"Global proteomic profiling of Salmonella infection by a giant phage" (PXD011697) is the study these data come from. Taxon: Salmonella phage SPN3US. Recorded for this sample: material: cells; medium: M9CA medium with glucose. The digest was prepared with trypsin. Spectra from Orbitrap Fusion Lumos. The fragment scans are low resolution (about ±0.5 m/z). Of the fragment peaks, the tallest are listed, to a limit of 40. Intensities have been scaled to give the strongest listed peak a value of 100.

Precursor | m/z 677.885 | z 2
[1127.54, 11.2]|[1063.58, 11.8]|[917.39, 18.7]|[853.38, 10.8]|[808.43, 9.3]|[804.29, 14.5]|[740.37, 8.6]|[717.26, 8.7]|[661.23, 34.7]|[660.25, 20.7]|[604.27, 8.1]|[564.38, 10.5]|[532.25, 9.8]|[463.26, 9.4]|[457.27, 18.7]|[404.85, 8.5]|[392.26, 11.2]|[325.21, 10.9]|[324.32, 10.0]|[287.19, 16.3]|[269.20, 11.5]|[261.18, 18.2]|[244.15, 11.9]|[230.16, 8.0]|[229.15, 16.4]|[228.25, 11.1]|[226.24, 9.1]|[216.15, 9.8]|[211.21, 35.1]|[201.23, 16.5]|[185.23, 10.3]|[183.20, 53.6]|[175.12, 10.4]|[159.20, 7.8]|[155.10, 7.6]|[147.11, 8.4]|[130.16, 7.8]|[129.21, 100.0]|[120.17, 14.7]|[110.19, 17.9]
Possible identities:
1. KVPIISLM(+15.99)HMGL, probability 98%
PTMs: oxidation on M8
Molecular formula: C61H107N15O15S2
Intensity explained: 25%
Backbone bonds with an ion: 7 of 11
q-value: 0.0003
From protein: Uncharacterized protein (SPN3US_0184, G5DES7)
Precursor neutral mass: 1353.755 Da
Residues whose order the peaks leave open: K1-V2, H9-L12
Explained peaks: 110.19 imm. H; 211.21 b2-NH3; 228.25 b2; 325.21 b3; 457.27 y4; 564.38 y10 2+; 604.27 y5; 717.26 y6; 804.29 y7; 917.39 y8; 1127.54 y10